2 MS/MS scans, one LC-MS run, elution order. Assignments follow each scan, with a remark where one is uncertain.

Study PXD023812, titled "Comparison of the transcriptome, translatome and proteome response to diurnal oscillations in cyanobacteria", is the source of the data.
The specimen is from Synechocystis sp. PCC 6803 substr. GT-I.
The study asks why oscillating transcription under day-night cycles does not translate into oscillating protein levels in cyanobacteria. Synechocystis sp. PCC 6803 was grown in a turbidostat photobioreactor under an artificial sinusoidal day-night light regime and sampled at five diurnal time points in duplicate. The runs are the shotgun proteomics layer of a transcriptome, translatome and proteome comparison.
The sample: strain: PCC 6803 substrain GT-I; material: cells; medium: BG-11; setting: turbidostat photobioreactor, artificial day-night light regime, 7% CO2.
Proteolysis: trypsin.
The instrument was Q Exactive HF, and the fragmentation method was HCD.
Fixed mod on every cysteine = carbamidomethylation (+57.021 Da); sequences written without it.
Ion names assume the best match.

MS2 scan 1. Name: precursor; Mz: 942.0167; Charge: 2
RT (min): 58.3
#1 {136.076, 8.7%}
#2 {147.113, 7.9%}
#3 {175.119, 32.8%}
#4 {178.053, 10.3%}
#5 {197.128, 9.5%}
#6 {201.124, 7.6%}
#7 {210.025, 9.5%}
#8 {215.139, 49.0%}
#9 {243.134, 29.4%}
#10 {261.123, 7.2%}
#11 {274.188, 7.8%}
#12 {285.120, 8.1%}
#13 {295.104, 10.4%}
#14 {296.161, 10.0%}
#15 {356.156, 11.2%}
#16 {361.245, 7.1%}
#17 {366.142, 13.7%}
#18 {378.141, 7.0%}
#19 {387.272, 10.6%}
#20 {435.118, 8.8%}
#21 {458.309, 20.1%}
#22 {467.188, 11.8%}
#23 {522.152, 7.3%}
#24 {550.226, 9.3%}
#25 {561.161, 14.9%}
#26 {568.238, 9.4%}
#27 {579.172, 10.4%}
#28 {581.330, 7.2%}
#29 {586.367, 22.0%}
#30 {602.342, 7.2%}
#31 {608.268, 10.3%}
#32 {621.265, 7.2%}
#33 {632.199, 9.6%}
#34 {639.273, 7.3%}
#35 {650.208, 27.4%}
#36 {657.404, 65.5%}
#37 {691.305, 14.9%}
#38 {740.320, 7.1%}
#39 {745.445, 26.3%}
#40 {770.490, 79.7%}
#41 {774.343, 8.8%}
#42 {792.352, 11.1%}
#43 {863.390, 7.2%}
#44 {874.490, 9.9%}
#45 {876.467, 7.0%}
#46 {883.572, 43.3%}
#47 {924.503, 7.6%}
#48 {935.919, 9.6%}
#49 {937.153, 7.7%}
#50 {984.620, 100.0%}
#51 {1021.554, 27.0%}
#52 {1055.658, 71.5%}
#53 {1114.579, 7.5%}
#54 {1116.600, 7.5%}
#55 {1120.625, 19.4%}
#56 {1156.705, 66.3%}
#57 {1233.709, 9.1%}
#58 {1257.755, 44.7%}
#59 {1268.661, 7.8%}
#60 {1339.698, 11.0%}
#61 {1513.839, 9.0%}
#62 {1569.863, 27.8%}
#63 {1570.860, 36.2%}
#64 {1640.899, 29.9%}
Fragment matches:
  175.119 y1
  274.188 y2
  387.272 y3
  458.309 y4
  586.367 y5
  657.404 y6
  770.490 y7
  883.572 y8
  984.620 y9
  1055.658 y10
  1156.705 y11
  1257.755 y12
  1569.863 y16
  1640.899 y17
  243.134 b2
  296.161 b3-H2O
  608.268 b7-H2O
  215.139 a2
  1570.860 y16 13C
Best hit: EIAGD(-18.01)GTTTATIIAQALVR
Confidence in the match: leaning
Alternatives: EIAGDGT(-18.01)TTATIIAQALVR, doubtful
Positional isomers that this scan does not fully resolve.
Source protein: Chaperonin GroEL 2 (groEL2, P22034); Residues: 82-100

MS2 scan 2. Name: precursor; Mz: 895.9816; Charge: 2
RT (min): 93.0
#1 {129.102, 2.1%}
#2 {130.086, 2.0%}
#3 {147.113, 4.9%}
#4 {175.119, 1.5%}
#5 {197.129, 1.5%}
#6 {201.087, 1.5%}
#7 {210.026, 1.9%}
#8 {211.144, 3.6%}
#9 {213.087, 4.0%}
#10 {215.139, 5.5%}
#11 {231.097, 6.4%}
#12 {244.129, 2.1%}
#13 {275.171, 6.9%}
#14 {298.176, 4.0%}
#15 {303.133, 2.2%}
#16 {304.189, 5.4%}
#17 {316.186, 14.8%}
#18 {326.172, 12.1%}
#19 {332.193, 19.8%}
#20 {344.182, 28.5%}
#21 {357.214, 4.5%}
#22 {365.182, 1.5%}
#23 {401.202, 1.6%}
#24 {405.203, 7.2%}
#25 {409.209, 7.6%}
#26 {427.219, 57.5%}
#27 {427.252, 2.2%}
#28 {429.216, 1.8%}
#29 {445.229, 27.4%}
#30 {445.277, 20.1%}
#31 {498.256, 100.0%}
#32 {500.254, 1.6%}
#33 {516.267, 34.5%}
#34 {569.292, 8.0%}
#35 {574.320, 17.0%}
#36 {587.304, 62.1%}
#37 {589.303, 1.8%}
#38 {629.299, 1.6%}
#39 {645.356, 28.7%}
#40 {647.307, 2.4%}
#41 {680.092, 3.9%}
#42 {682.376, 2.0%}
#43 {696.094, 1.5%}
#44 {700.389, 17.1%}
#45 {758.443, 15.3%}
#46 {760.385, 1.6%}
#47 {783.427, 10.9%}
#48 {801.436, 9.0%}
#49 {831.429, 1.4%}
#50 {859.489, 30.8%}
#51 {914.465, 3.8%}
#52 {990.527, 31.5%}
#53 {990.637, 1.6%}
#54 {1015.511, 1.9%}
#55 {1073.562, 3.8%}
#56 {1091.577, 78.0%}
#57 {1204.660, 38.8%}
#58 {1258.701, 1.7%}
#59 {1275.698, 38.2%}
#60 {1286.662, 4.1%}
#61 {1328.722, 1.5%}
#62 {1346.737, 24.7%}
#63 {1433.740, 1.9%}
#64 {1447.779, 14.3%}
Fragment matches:
  147.113 y1
  275.171 y3
  332.193 y4
  445.277 y5
  574.320 y6
  645.356 y7
  758.443 y8
  859.489 y9
  990.527 y10
  1091.577 y11
  1204.660 y12
  1275.698 y13
  1346.737 y14
  1447.779 y15
  231.097 b2
  344.182 b3
  445.229 b4
  516.267 b5
  587.304 b6
  700.389 b7
  801.436 b8
  129.102 y1-H2O
  130.086 y1-NH3
  1073.562 y11-H2O
  1328.722 y14-H2O
  213.087 b2-H2O
  326.172 b3-H2O
  427.219 b4-H2O
  498.256 b5-H2O
  569.292 b6-H2O
  682.376 b7-H2O
  783.427 b8-H2O
  914.465 b9-H2O
  1015.511 b10-H2O
  316.186 a3
  197.129 internal TL-H2O
  201.087 internal AE
  215.139 internal TL
  244.129 internal TAA
  357.214 internal LTAA
  427.252 internal LAEL
Best hit: (+27.99)-TTLTAAITMTLAELGGAK
Confidence in the match: tentative
Alternatives: TT(+27.99)LTAAITMTLAELGGAK, doubtful; T(+27.99)TLTAAITMTLAELGGAK, doubtful
Positional isomers that this scan does not fully resolve.
Source protein: Elongation factor Tu (tuf, P74227); Residues: 26-43